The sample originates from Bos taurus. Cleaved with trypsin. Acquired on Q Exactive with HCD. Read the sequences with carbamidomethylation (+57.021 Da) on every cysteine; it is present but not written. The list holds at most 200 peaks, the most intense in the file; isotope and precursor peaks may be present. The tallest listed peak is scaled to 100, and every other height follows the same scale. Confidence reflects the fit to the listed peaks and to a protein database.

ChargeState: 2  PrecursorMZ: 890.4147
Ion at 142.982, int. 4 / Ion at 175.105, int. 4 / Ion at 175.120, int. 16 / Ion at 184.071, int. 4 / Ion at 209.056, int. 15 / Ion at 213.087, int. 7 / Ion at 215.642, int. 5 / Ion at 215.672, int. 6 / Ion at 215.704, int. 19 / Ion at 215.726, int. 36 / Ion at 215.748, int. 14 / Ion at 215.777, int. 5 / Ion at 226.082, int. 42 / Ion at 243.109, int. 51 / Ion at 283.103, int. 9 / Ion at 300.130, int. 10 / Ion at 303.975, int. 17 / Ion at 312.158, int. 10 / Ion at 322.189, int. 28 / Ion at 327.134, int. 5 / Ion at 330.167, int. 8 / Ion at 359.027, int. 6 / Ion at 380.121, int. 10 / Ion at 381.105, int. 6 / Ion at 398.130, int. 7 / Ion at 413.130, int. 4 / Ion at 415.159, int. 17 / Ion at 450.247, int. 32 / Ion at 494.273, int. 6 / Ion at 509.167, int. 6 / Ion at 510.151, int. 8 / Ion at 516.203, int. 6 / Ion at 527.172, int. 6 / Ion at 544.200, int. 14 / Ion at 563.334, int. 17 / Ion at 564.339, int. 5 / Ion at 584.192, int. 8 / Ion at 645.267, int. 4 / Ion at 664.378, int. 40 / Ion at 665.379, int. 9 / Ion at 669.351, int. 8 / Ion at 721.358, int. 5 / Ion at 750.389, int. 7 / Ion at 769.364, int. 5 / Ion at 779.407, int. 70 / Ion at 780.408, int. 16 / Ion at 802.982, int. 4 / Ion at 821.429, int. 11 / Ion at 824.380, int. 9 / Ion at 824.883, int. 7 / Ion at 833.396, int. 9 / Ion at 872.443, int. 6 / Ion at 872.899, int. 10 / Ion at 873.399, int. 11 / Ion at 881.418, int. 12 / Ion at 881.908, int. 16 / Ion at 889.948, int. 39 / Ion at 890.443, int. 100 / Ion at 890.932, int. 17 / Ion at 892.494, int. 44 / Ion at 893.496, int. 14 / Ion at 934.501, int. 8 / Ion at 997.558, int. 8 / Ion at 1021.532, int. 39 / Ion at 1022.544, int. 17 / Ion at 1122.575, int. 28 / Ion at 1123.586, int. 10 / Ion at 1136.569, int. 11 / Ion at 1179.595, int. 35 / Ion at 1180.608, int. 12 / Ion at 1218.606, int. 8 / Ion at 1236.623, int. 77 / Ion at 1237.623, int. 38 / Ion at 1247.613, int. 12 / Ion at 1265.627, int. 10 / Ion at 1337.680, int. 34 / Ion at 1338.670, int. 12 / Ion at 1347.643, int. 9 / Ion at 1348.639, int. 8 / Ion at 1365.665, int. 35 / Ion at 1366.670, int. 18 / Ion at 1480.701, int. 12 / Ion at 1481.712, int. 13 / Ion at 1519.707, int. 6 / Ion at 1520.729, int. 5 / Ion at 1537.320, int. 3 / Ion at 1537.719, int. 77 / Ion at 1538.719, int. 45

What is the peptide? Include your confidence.
NQGDEGGTEIDTLQFR
Confidence: near certain, 99%
Close rivals: none found

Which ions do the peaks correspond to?
1236.62 = y11 | 1537.72 = y14 | 779.41 = y6 | 243.11 = b2 | 1538.72 = y14 13C | 892.49 = y7 | 226.08 = b2-17 | 664.38 = y5 | 1021.53 = y8 | 1237.62 = y11 13C | 1179.60 = y10 | 1365.67 = y12 | 450.25 = y3 | 322.19 = y2 | 1122.58 = y9 | 1366.67 = y12 13C | 415.16 = b4 | 1022.54 = y8 13C | 563.33 = y4 | 175.12 = y1 | 881.91 = prec-17^2 | 780.41 = y6 13C | 544.20 = b5 | 893.50 = y7 13C | 1481.71 = y13 13C | 881.42 = prec-18^2 | 1480.70 = y13 | 1180.61 = y10 13C | 1123.59 = y9 13C | 300.13 = b3 | 312.16 = int(IDT-18) | 833.40 = y15^2 | 824.38 = y15-18^2 | 283.10 = b3-17 | 1347.64 = y12-18 | 665.38 = y5 13C | 330.17 = int(IDT) | 1348.64 = y12-18 13C | 1218.61 = y11-18 | 584.19 = b6-17 | 824.88 = y15-18^2 13C | 398.13 = b4-17 | 1519.71 = y14-18 | 516.20 = a5 | 527.17 = b5-17 | 564.34 = y4 13C | 769.36 = y14^2
Probable co-eluting peptide: VDATEESDLAQQYGVR (2+), giving 494.27 = y4 | 750.39 = y6 | 821.43 = y7 | 1136.57 = y10